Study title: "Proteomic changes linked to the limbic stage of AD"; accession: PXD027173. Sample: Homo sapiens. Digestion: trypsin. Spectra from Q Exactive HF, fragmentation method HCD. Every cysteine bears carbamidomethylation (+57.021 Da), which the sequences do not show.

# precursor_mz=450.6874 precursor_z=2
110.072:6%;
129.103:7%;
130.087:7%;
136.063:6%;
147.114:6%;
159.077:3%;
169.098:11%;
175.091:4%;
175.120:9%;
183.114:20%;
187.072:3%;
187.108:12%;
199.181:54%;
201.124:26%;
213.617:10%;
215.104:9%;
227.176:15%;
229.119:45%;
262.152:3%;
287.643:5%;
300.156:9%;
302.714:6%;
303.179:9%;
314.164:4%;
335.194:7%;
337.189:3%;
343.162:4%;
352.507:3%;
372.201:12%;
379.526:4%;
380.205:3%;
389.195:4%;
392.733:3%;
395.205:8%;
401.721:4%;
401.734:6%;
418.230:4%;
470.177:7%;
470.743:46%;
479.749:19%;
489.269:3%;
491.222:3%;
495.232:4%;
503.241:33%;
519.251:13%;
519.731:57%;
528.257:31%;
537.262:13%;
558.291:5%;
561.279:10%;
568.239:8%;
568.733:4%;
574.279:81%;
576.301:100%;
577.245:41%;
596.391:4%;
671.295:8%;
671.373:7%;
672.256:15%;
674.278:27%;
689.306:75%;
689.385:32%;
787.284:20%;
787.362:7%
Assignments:
  175.120 y1
  303.179 y2
  470.177 y3
  672.256 y5
  787.284 y6
  229.119 b2
  300.156 b3
  372.201 y3-H3PO4
  503.241 y4-H3PO4
  574.279 y5-H3PO4
  287.643 y5-H3PO4(2+)
  689.306 y6-H3PO4
  201.124 a2
Peptide matches:
1. LDAMS[Phospho]QR 0.99
Chemical formula: C32H58N11O15PS
Monoisotopic mass: 899.3572 Da
Precursor mass error: +3.4 ppm
Share of listed intensity explained: 34%
Cleavages seen: 6 of 6
Protein: 1-phosphatidylinositol 4,5-bisphosphate phosphodiesterase delta-3 (PLCD3, Q8N3E9)
Residues: 174-180
Neutral mass: 899.360 Da